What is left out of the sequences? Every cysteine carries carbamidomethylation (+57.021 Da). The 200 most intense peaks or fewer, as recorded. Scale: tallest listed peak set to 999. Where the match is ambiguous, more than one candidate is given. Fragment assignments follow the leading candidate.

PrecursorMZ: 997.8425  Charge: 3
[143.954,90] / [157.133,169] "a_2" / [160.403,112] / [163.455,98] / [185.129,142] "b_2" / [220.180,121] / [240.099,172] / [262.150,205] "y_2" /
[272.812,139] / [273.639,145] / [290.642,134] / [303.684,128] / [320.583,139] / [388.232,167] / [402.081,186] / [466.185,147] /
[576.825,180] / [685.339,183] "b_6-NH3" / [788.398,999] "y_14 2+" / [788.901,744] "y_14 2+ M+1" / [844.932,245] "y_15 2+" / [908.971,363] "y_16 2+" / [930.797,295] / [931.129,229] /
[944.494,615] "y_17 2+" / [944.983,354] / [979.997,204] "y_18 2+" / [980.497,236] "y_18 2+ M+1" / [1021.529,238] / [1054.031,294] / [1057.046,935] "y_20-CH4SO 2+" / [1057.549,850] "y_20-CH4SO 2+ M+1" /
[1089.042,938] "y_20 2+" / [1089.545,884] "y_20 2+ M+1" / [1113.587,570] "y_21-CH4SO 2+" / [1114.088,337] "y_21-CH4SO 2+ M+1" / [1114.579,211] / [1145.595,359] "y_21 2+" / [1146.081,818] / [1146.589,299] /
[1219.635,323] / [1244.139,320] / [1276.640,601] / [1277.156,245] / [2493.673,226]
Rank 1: ALQQNFLAM[Oxidation]AAQLPMSIRINSQASESR [90%]
Modifications: oxidation on M9
Monoisotopic mass: 2990.5066 Da
Mass error: -0.3 ppm
Intensity explained: 58%
Cleavages seen: 9 of 26
Protein match: AT-rich interactive domain-containing protein 3A (ARID3A, Q99856)
Precursor neutral mass: 2990.506 Da
Order not fixed by the main ion series: A1-L2, Q3-F6, A8-M9, P14-E25, S26-R27

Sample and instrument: Sampled organism(s): Homo sapiens. Protease used: trypsin. How were the ions fragmented? By HCD.